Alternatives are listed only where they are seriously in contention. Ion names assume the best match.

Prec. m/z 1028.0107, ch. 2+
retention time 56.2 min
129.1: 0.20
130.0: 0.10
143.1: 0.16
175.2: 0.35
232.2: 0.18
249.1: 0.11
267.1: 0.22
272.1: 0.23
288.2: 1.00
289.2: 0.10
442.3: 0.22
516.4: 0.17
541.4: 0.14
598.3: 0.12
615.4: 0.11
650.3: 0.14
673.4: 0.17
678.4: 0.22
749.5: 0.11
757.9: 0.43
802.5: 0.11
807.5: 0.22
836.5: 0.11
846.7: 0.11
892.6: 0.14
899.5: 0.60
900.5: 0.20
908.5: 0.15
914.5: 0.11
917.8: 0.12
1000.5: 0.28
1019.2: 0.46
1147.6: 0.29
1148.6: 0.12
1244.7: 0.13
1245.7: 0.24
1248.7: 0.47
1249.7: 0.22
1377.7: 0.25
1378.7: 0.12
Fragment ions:
y1: 175.2
y2: 288.2
y6: 673.4
y7: 802.5
y8: 899.5
y9: 1000.5
y10: 1147.6
y11: 1248.7
y12: 1377.7
y13^2: 757.9
y16^2: 892.6
b2: 143.1
b3: 272.1
b5: 442.3
b6: 541.4
b7: 678.4
b8: 807.5
b9: 908.5
a7: 650.3
precursor-18^2: 1019.2
y8+i: 900.5
y10+i: 1148.6
y11+i: 1249.7
y12+i: 1378.7
Possible peptides:
1. AAELGVHETFTPEQAADLR (confidence 0.99)
PTMs: none
Formula: C89H139N25O31
Backbone bonds with an ion: 13 of 18
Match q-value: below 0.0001
From protein: Zinc-type alcohol dehydrogenase (E subunit) AdhE (adhE1, I7F4P5)
Residues the ladder does not order: L4-G5, Q14-D17

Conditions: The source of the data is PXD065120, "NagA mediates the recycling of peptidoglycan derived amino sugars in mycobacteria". Origin (species): Mycolicibacterium smegmatis. The sample: material: whole cells; medium: Middlebrook 7H9; time: mid-exponential phase (OD600 0.8); genotype: wild type. Proteins were cut into peptides with trypsin. Measured on Orbitrap Fusion. Low-resolution MS/MS; allow 0.5 m/z on fragment masses.